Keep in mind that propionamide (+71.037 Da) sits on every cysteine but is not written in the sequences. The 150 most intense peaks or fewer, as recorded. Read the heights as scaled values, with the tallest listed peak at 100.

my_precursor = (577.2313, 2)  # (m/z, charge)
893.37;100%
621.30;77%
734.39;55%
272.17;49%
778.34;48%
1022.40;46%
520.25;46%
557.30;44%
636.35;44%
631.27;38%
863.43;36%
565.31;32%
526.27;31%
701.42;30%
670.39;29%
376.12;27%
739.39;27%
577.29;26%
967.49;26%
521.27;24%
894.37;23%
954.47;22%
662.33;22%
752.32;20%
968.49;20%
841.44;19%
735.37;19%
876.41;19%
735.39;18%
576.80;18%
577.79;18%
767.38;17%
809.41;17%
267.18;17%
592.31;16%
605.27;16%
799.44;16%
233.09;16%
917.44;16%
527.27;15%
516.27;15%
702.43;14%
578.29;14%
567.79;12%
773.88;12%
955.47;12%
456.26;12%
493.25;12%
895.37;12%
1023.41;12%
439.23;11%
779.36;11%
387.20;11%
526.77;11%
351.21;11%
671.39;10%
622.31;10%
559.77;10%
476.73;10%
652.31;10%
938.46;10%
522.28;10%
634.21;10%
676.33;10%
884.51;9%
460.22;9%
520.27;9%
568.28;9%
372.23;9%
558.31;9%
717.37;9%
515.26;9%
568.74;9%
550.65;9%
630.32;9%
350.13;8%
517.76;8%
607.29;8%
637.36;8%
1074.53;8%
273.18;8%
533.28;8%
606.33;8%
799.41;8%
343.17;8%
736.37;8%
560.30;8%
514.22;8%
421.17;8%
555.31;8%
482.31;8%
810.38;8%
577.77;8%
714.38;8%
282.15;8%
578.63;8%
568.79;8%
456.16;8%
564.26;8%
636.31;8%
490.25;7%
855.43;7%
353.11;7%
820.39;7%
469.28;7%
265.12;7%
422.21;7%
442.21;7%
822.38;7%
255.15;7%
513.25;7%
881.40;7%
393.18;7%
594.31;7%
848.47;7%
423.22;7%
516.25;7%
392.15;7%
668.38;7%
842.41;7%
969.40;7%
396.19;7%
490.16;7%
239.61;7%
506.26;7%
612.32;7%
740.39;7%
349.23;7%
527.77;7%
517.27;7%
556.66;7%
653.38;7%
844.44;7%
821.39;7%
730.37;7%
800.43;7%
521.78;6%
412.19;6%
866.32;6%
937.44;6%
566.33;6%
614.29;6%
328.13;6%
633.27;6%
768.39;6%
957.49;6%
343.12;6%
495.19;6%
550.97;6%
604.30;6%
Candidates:
1. MEDFEDDPR: 99%
PTMs: none
Molecular formula: C47H68N12O20S
Theoretical neutral mass: 1152.4394 Da
Bond coverage: 6 of 8
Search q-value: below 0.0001
From protein: WD repeat-containing protein 13 (WDR13, Q9H1Z4)
Residues: 93-101
Residues the ladder does not order: E5-D6, P8-R9
Annotation: 893.37 [y7], 272.17 [y2], 778.34 [y6], 1022.40 [y8], 631.27 [y5], 376.12 [b3], 894.37 [y7+i], 233.09 [a2], 895.37 [y7+2i], 1023.41 [y8+i], 387.20 [y3], 634.21 [b5-18], 273.18 [y2+i], 255.15 [y2-17], 392.15 [int(EDF)]

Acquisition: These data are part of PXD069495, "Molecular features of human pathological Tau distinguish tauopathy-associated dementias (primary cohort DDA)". The sample was obtained from Homo sapiens. The sample: material: cerebral cortex; clinical group: chronic traumatic encephalopathy; extract: sarkosyl-insoluble fraction. Protease used: trypsin. Data acquired on timsTOF Pro.